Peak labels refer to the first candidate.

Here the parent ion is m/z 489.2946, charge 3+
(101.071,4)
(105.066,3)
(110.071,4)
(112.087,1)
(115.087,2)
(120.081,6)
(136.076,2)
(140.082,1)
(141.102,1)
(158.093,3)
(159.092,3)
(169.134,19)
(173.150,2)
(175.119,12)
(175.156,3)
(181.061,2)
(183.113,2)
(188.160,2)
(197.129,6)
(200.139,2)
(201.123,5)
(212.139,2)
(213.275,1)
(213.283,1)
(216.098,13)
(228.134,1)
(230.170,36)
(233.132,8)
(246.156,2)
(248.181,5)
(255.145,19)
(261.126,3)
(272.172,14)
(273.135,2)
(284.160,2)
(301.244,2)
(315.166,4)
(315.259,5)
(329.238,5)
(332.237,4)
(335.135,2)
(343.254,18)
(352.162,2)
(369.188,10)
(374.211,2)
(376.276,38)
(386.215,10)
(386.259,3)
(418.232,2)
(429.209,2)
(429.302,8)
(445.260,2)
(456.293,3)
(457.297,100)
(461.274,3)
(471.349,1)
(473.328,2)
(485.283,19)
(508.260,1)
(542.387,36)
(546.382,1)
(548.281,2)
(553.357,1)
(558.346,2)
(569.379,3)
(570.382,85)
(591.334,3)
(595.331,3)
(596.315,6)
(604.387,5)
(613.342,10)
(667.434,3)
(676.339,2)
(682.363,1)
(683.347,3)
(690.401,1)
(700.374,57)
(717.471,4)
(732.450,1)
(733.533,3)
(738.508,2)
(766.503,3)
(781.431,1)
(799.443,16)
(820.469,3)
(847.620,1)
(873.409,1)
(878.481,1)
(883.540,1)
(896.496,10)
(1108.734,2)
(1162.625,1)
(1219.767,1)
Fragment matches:
b2 457.297
b3 570.382
y6 700.374
tag ion 230.170
a3 542.387
y2-NH3 255.145
y4 485.283
PV-CO internal 169.134
b1 343.254
y7 799.443
y2 272.172
SQ internal 216.098
y1 175.119
y5 613.342
y8 896.496
y3 386.215
y3-NH3 369.188
a2 429.302
y5-NH3 596.315
PV internal 197.129
a1 315.259
VSQ internal 315.166
Imm-Q 101.071
y1-NH3 158.093
y6-NH3 683.347
b5 766.503
b4 667.434
PVS internal 284.160
NI-CO internal 200.139
SQVN internal 429.209
a5 738.508
y6-H2O 682.363
Imm-R-NH3 112.087
y7-H2O 781.431
y8-H2O 878.481
NI internal 228.134
b3-NH3 553.357
Putative peptide: [TMT6plex]-LNIPVSQVNPR (0.99)
Modified residues: a TMT 6/10/11-plex tag on the N-terminus
Monoisotopic mass: 1464.8616 Da
Intensity explained: 76%
Bonds covered: 10 of 10
Measured neutral mass: 1464.862 Da

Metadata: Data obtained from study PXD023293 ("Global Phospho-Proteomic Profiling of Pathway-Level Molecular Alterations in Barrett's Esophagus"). The sample derives from Homo sapiens. Conditions of this sample: material: esophageal biopsy; multiplexed: Barrett's esophagus, paired adjacent normal and non-Barrett's control biopsies. Peptides were produced with trypsin as the protease. The instrument in this experiment was Q Exactive HF-X. Note that fragments of known charge are reported as if singly charged.